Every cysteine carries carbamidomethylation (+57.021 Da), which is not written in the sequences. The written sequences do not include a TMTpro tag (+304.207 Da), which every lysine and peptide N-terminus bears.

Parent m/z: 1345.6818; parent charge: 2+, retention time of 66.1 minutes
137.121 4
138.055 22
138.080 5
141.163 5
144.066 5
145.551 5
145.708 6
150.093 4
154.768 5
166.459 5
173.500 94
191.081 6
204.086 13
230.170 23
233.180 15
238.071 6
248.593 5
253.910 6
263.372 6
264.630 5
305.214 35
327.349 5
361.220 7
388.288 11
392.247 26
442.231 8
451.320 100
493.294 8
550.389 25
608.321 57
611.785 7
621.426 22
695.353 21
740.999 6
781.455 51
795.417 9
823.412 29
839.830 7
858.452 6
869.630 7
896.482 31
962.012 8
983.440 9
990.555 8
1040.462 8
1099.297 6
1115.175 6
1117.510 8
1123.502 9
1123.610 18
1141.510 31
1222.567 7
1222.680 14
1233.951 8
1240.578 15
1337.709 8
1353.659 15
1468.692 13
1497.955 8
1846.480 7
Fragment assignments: {"y1 +K": 451.32, "y2 +V": 550.39, "y3 +A": 621.43, "y4 +C": 781.46, "y5 +D": 896.48, "y7 +NI": 1123.61, "y8 +V": 1222.68, "y9 +D": 1337.71, "b1 +S": 392.25, "b2 +T": 493.29, "b3 +D": 608.32, "b4 +S": 695.35, "b5 +Q": 823.41, "b6 +C": 983.44, "b7 +G": 1040.46, "b8 +T": 1141.51, "b9 +V": 1240.58, "b10 +I": 1353.66, "b11 +D": 1468.69, "b8-H2O": 1123.50, "b9-H2O": 1222.57, "a5": 795.42, "internal IDVN": 442.23, "whole tag": 305.21}
Putative peptide: STDSQCGTVIDVNIDCAVK
Estimated confidence: 99%
PTMs: only the fixed ones
Molecular formula: C99[13C]14H190N26[15N]4O40S2
Theoretical neutral mass: 2689.3548 Da
Backbone bonds with an ion: 17 of 18
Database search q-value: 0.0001
From protein: (E3-independent) E2 ubiquitin-conjugating enzyme (Ube2o, A0A8I6A0W6)
Taxon: Rattus norvegicus
Precursor neutral mass: 2689.349 Da

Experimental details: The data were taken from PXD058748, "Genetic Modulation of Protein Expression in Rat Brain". Sample organism: Rattus norvegicus. Experimental condition: material: whole brain. The protease used was trypsin. Setup: Orbitrap Fusion, HCD.